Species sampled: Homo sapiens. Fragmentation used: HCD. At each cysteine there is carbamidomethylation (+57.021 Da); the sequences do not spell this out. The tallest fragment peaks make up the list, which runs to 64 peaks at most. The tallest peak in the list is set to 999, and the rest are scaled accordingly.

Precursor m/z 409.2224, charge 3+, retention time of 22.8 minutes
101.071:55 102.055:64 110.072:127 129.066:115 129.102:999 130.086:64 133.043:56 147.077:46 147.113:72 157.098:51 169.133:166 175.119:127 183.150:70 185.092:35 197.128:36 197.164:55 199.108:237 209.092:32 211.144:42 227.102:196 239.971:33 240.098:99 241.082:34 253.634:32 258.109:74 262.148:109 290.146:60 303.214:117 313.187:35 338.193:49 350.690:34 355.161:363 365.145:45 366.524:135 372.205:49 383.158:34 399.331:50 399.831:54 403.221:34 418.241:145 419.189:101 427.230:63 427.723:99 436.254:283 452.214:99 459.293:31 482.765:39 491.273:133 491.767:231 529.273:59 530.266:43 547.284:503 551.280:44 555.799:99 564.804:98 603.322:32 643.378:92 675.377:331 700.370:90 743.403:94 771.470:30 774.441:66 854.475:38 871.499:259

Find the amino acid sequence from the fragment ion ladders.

With m/z 409.2224 and charge 3+, the precursor has a neutral mass of 1224.645 Da.

From a start of water plus a proton (19.018), the y ions read from the C-terminal end:
y1 147.113: +128.095 = K
y2 303.214: +156.101 = R
y3 418.241: +115.027 = D
y4 547.284: +129.043 = E
y5 675.377: +128.093 = K
y6 774.441: +99.064 = V
y7 871.499: +97.058 = P
From the last y ion to the intact peptide (MH+): 354.15 = a gap, left open

The b-ion series, read from the N-terminus, with a start of 1.007 (one proton):
b2 227.102: +226.095 = a mass that would fit E + P
b3 355.161: +128.059 = Q
b4 452.214: +97.053 = P
b5 551.280: +99.066 = V

These steps get as far as (226.095 Da)QPVKEDRK, leaving the gaps open.

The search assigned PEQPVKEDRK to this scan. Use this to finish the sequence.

Gap 226.095 -> PE (226.095)
Its calculated mass is 1224.646 Da, and the precursor gives 1224.645.

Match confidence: 99%
Peak assignments:
101.071	imm. Q
102.055	imm. E
129.102	y1-H2O
130.086	y1-NH3
147.113	y1
169.133	int(PV-CO)
197.128	int(PV)
199.108	a2
209.092	b2-H2O
227.102	b2
240.098	int(EQ-H2O)
258.109	int(EQ)
303.214	y2
338.193	y5²⁺
355.161	b3
403.221	p-H2O³⁺
418.241	y3
436.254	y7²⁺
452.214	b4
491.273	y8-H2O²⁺
491.767	y8-NH3²⁺
529.273	y4-H2O
547.284	y4
551.280	b5
555.799	y9-H2O²⁺
564.804	y9²⁺
675.377	y5
774.441	y6
854.475	y7-NH3
871.499	y7